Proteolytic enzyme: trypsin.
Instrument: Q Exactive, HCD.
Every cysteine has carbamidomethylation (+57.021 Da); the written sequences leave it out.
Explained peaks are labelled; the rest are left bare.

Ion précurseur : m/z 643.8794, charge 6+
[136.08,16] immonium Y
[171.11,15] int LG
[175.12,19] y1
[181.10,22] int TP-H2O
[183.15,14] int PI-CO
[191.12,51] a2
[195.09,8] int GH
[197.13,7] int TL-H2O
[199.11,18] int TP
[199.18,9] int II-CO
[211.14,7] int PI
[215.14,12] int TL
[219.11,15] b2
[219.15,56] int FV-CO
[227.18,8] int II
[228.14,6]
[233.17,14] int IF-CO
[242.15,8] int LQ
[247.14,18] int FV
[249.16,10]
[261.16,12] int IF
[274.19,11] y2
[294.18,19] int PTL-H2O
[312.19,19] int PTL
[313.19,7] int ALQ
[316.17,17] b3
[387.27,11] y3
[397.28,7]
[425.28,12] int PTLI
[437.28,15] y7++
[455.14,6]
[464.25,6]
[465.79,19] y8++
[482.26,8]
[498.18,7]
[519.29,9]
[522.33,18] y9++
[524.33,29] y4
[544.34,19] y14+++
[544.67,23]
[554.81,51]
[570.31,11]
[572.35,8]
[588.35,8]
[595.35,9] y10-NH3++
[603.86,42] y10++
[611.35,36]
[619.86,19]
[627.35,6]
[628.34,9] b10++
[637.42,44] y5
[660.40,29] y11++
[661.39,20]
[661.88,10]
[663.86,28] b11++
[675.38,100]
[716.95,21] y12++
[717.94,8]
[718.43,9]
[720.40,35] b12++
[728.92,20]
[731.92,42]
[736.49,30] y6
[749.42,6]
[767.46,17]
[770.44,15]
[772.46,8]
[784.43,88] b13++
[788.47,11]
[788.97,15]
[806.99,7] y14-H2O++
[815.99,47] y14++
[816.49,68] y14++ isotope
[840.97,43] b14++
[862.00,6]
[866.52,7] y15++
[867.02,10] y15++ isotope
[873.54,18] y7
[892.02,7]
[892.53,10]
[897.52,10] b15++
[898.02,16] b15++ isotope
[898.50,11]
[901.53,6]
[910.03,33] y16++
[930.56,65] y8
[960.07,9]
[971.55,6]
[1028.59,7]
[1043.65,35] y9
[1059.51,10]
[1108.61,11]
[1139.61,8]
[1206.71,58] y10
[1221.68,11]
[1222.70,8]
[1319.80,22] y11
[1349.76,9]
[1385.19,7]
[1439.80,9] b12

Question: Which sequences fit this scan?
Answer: AFPISHIRFWALQIIFVSTPTLIYLGHVLHIVR
Probability correct: 90%